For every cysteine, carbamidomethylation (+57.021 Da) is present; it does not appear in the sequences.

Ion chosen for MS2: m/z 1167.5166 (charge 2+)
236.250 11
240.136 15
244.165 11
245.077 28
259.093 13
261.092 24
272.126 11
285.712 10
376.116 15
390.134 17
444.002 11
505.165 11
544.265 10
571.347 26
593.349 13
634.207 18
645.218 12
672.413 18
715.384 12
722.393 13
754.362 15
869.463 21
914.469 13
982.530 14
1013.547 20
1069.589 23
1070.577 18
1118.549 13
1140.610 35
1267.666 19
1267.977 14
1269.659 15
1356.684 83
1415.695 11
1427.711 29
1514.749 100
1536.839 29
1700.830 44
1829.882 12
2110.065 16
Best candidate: DEMEEWSASEASLFEEALEK(+4)
Probability: 99%
Mods: a SILAC label on K20 | Chemical formula: C100H144[2H]4N22O40S | Monoisotopic mass: 2333.0195 Da | Mass error: -0.4 ppm | Share of listed intensity explained: 63% | From protein: Metastasis-associated protein MTA3 (MTA3, Q9BTC8) | Organism: Homo sapiens | Precursor neutral mass: 2333.019 Da | Stretches of unproven order: D1-E2, E16-K20
What each peak is:
236.250 11 unassigned
240.136 15 unassigned
244.165 11 unassigned
245.077 28 b2
259.093 13 internal-EE
261.092 24 internal-EM
272.126 11 unassigned
285.712 10 unassigned
376.116 15 b3
390.134 17 internal-EME
444.002 11 unassigned
505.165 11 b4
544.265 10 unassigned
571.347 26 unassigned
593.349 13 y5
634.207 18 b5
645.218 12 unassigned
672.413 18 unassigned
715.384 12 unassigned
722.393 13 y6
754.362 15 unassigned
869.463 21 y7
914.469 13 unassigned
982.530 14 y8
1013.547 20 unassigned
1069.589 23 y9
1070.577 18 unassigned
1118.549 13 unassigned
1140.610 35 y10
1267.666 19 unassigned
1267.977 14 unassigned
1269.659 15 y11
1356.684 83 y12
1415.695 11 unassigned
1427.711 29 y13
1514.749 100 y14
1536.839 29 unassigned
1700.830 44 y15
1829.882 12 y16
2110.065 16 unassigned

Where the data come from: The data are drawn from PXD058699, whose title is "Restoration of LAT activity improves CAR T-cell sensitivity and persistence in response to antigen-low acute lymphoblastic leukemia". The material is from Homo sapiens. The digesting enzyme was trypsin. Recorded on Q Exactive HF-X. Note that fragments of known charge are reported as if singly charged.